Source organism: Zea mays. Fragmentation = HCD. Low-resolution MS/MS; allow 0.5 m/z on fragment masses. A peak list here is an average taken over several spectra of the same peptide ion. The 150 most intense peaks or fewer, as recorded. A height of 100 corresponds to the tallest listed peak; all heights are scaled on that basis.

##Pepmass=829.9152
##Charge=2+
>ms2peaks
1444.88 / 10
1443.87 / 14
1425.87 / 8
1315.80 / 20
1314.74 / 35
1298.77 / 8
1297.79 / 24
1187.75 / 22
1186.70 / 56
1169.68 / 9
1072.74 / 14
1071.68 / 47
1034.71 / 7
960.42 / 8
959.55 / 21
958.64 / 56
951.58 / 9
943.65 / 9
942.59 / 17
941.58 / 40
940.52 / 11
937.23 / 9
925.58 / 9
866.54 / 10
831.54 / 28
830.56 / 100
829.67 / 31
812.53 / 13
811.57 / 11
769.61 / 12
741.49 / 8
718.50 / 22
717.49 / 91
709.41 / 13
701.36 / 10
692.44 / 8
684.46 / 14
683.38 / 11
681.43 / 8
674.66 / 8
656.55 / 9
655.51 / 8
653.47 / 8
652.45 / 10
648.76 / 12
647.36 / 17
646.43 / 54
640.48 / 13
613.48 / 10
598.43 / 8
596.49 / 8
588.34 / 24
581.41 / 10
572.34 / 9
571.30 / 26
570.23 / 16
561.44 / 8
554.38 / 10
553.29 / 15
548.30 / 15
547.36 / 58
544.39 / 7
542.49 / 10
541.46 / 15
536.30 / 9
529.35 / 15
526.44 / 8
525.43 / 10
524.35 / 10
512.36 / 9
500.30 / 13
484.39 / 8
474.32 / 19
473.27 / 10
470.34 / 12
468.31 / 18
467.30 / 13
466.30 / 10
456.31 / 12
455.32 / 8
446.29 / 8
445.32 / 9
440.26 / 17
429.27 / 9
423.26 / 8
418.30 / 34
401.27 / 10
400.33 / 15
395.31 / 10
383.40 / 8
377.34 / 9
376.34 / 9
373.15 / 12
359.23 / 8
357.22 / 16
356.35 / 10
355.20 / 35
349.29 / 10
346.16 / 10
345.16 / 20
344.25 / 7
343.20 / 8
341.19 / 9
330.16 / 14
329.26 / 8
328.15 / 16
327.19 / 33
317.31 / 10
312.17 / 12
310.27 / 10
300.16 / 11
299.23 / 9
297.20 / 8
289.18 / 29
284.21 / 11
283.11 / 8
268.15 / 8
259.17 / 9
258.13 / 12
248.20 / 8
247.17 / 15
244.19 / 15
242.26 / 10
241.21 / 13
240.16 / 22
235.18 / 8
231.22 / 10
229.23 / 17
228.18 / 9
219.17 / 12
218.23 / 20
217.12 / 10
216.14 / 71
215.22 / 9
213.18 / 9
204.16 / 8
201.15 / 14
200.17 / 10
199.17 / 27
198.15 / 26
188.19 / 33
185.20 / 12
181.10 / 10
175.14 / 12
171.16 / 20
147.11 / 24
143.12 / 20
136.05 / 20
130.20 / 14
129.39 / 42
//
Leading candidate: NTEQDLQLAVEEAAK - 0.99
Modified residues: none
Matched intensity: 45%
Order taken from the database: N1-T2, Q7-L8
Assignments:
147.11 y1
188.19 a2
198.15 b2-H2O
199.17 b2-NH3
201.15 y2-NH3
216.14 b2
218.23 y2
289.18 y3
317.31 a3
327.19 b3-H2O
345.16 b3
400.33 y4-H2O
418.30 y4
445.32 a4
455.32 b4-H2O
456.31 b4-NH3
473.27 b4
529.35 y5-H2O
547.36 y5
548.30 y5 isotope
570.23 b5-H2O
571.30 b5-NH3
572.34 b5-NH3 isotope
588.34 b5
646.43 y6
647.36 y6 isotope
683.38 b6-H2O
701.36 b6
717.49 y7
718.50 y7 isotope
941.58 y9-NH3
958.64 y9
959.55 y9 isotope
1071.68 y10
1072.74 y10 isotope
1169.68 y11-NH3
1186.70 y11
1187.75 y11 isotope
1314.74 y12
1315.80 y12 isotope
1443.87 y13
1444.88 y13 isotope